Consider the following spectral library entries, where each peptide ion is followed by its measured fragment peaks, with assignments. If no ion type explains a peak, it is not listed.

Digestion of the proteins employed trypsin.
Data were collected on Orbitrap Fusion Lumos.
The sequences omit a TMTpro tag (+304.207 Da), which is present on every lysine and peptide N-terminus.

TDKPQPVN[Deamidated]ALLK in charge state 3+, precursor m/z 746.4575
```
305.214 [42] = tag ion
383.191 [6] = int(PVN[Deamidated]A)
406.263 [10] = b1
451.320 [100] = y1
477.298 [34] = b3²⁺
521.288 [50] = b2
564.403 [33] = y2
589.854 [81] = b5²⁺
677.487 [28] = y3
687.915 [29] = b7²⁺
748.525 [71] = y4
837.486 [9] = b10²⁺
837.992 [10] = b10²⁺ isotope
859.048 [12] = y10²⁺
859.548 [15] = y10²⁺ isotope
863.551 [70] = y5
953.593 [17] = b3
962.620 [7] = y6
1059.674 [39] = y7
1178.708 [11] = b5
1284.786 [16] = y9
```
Est. probability: 99%

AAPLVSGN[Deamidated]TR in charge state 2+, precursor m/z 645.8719
```
244.129 [5] = int(VSG)
259.139 [5] = y2-NH3
276.166 [100] = y2
305.214 [7] = tag ion
376.252 [22] = b1
447.288 [28] = b2
636.867 [5] = precursor-H2O²⁺
657.424 [13] = b4
756.496 [8] = b5
844.452 [11] = y8
915.491 [7] = y9
1015.577 [18] = b8
```
Est. probability: 99%

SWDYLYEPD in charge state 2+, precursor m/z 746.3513
```
136.075 [33] = imm Y
231.097 [100] = y2
293.113 [4] = int(YE)
305.215 [5] = tag ion
392.246 [10] = b1
550.330 [5] = a2
578.326 [8] = b2
693.352 [78] = b3
828.423 [13] = a4
856.414 [94] = b4
941.505 [9] = a5
969.498 [61] = b5
1104.566 [7] = a6
1132.561 [13] = b6
1261.609 [10] = b7
```
Est. probability: 99%